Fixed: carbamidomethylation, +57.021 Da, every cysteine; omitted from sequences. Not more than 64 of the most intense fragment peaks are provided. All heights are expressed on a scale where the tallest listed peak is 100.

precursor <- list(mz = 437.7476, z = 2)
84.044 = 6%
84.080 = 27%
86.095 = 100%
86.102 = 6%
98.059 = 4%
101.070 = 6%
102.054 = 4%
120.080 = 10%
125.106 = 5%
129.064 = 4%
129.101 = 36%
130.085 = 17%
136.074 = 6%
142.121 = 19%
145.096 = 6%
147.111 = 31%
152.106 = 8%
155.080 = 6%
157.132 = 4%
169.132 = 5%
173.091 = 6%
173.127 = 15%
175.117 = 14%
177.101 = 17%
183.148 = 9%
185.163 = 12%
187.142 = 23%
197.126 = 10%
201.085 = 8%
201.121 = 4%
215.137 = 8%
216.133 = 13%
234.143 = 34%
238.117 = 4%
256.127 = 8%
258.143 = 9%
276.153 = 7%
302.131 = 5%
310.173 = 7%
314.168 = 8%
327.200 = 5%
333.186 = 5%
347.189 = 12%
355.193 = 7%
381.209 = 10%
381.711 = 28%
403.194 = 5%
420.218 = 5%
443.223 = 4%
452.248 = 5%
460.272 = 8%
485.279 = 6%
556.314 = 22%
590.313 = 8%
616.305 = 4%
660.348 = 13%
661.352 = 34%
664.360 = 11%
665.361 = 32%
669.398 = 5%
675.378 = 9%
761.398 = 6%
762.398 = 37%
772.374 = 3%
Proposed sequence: LTAELAEK - high, 99%
Monoisotopic mass: 873.4807 Da
Error: -0.1 ppm
Explained intensity: 41%
Backbone bonds with an ion: 6 of 7
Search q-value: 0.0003
Precursor neutral mass: 873.481 Da
Order not shown by the fragments: A3-E4
Annotation:
147.11  y1
276.15  y2
347.19  y3
460.27  y4
660.35  y6
761.40  y7
215.14  b2
129.10  y1-18
130.09  y1-17
258.14  y2-18
197.13  b2-18
187.14  a2
302.13  int. TAE
314.17  int. AEL
84.04  imm(E-18)
84.08  imm(K-17)
86.10  imm(L/I)
102.05  imm(E)

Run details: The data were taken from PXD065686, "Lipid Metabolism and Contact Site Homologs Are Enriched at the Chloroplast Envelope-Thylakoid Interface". The sample was prepared from Lathyrus oleraceus. Sample details: material: chloroplast membrane fraction; extract: sucrose gradient membrane fraction, in-gel tryptic digest. Protease: trypsin. Measurements were performed with Orbitrap Eclipse as the instrument.